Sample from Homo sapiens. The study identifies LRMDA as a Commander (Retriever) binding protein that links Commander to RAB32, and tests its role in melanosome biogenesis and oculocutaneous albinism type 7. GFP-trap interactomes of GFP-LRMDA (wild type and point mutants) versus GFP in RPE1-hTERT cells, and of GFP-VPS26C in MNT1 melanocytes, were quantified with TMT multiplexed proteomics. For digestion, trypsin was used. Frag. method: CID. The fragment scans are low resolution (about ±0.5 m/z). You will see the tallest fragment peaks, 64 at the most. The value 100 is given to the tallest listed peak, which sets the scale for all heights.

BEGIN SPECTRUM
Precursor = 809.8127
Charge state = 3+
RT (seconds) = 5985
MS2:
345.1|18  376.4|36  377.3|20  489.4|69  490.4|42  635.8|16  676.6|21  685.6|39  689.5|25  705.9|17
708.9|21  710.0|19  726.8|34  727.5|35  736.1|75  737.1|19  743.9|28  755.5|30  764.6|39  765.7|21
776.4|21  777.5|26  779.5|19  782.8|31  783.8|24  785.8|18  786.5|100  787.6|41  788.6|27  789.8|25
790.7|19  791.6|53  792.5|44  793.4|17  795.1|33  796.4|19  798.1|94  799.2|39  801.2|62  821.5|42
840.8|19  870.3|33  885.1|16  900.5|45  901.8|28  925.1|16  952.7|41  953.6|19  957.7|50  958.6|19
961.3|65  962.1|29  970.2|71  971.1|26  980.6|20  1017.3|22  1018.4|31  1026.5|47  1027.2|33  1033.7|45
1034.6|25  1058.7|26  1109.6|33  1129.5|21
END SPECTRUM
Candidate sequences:
- SK[TMT6plex]VDQIQEIVTGNPTVIK[TMT6plex] - secure, 99%
Molecular formula: C102[13C]8H189N25[15N]2O33 | Calculated mass: 2426.4150 Da | Cleavages seen: 7 of 17 | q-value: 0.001 | Protein: Ras GTPase-activating-like protein IQGAP1 (IQGAP1, P46940) | Species: Homo sapiens | Neutral mass: 2426.416 Da
Peak assignments: 376.4 y_1, 489.4 y_2, 635.8 b_9²⁺ or y_10²⁺, 676.6 b_10-H2O²⁺, 685.6 b_10²⁺, 689.5 y_4, 736.1 b_11²⁺, 755.5 b_12-H2O²⁺ or y_12-H2O²⁺, 764.6 y_12²⁺ or b_12²⁺, 786.5 y_5, 870.3 b_14²⁺, 885.1 y_14²⁺, 900.5 y_6 or b_6, 957.7 y_7, 958.6 y_7 M+1, 970.2 b_16²⁺, 1026.5 b_17²⁺, 1058.7 y_8